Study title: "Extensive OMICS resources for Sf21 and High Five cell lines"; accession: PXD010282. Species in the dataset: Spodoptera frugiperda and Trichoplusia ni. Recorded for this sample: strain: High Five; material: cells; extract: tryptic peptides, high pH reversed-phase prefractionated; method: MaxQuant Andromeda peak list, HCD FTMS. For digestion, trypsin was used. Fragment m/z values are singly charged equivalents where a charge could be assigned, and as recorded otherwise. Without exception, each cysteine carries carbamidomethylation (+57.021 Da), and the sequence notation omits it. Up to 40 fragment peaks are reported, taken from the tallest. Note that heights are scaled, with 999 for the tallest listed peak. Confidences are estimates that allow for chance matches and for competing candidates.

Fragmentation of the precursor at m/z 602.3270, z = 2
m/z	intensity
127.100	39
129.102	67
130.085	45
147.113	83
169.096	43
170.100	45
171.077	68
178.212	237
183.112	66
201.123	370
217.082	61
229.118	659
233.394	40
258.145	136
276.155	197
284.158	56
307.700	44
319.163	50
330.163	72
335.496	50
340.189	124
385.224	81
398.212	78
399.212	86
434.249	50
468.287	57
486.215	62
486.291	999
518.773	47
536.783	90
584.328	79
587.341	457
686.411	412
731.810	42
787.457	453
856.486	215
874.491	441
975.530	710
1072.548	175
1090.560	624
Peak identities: 147.113 y1, 276.155 y2, 486.291 y4, 587.341 y5, 686.411 y6, 787.457 y7, 874.491 y8, 975.530 y9, 1090.560 y10, 229.118 b2, 330.163 b3, 129.102 y1-H2O, 130.085 y1-NH3, 258.145 y2-H2O, 468.287 y4-H2O, 385.224 y7-H2O²⁺, 856.486 y8-H2O, 1072.548 y10-H2O, 536.783 y10-H2O²⁺, 201.123 a2, 217.082 internal-DT, 340.189 internal-PIE
Peptide candidates: {"IDTSTVTPIEK": 0.99}
Intensity explained: 85%
Species: Trichoplusia ni
Precursor neutral mass: 1202.639 Da
Order not shown by the fragments: P8-I9